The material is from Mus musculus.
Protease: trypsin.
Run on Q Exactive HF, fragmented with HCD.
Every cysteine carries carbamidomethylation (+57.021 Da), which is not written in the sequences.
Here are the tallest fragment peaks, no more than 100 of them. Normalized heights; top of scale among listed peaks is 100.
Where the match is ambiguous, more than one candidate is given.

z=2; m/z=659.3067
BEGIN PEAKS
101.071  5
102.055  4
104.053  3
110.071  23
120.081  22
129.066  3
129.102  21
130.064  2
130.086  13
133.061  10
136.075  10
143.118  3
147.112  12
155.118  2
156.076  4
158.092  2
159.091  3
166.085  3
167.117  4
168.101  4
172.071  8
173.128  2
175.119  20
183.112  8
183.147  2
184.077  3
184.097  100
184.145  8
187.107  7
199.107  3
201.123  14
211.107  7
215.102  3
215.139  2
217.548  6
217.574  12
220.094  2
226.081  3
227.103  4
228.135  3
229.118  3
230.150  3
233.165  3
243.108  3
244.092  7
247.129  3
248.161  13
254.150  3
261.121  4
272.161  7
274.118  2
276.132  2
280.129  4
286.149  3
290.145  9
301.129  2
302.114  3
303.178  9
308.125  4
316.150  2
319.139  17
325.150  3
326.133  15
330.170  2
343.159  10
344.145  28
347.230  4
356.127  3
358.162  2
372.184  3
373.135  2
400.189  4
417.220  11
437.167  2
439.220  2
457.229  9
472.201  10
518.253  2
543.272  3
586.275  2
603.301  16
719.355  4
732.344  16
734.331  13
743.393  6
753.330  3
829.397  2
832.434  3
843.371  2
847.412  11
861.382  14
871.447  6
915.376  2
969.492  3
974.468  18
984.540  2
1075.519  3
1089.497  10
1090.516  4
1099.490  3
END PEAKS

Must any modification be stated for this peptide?
Yes, this peptide carries succinylation on K1.

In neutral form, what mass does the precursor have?
The value is 1316.599 Da, the product of (m/z − 1.00728) and 2.

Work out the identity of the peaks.
175.119 y1 +R, 303.178 y2 +Q, 417.220 y3 +N, 603.301 y4 +W, 732.344 y5 +E, 861.382 y6 +E, 974.468 y7 +L, 1089.497 y8 +D, 344.145 b2 +K[+100.0160]D, 457.229 b3 +L, 586.275 b4 +E, 358.162 b5^2+ +E, 158.092 y1-17, 286.149 y2-17, 400.189 y3-17, 843.371 y6-18, 326.133 b2-18, 439.220 b3-18, 201.123 a1, 316.150 a2, 101.071 immonium Q, 102.055 immonium E, 159.091 immonium W

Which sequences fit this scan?
K[+100.0160]DLEEWNQR
Match confidence: secure
Other possibilities: -

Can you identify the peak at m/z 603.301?
The peak at m/z 603.301 belongs to y4, i.e. the last 4 residues (WNQR), charge 1+.

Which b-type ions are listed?
b2, b3, b4 and b5.